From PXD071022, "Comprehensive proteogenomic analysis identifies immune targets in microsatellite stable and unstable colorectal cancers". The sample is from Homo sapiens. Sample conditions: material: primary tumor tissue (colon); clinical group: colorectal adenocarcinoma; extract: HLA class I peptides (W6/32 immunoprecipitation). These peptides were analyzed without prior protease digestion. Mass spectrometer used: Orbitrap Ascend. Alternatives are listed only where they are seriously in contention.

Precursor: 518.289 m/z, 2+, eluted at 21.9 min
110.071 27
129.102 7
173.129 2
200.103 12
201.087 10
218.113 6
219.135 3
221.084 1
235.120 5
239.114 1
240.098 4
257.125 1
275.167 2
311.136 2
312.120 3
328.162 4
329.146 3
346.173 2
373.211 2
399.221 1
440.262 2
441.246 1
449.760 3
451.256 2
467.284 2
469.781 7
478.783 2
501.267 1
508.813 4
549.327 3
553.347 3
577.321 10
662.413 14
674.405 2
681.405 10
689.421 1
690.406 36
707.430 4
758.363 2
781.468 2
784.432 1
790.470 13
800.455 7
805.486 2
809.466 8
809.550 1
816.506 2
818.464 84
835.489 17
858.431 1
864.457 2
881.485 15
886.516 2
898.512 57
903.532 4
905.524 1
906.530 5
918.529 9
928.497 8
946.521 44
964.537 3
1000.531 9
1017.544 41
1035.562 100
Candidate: HPRSVIQQA - 0.99
Calculated mass: 1034.5621 Da | Explained intensity: 59% | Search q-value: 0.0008 | Observed mass: 1034.563 Da | Order not fixed by the main ion series: R3-V5
Explained peaks:
imm. H 110.071
y2-H2O+ 200.103
y2-NH3+ 201.087
y2+ 218.113
b2+ 235.120
int(QQ) 257.125
y3-H2O+ 328.162
y3-NH3+ 329.146
y3+ 346.173
b3-H2O+ 373.211
int(PRSV) 440.262
y8-NH3++ 441.246
y8++ 449.760
a5+ 549.327
int(PRSVI) 553.347
b5+ 577.321
a6+ 662.413
int(PRSVIQ) 681.405
b6+ 690.406
y7-NH3+ 784.432
a7+ 790.470
b7-H2O+ 800.455
b7+ 818.464
y8-NH3+ 881.485
y8+ 898.512
a8+ 918.529
b8+ 946.521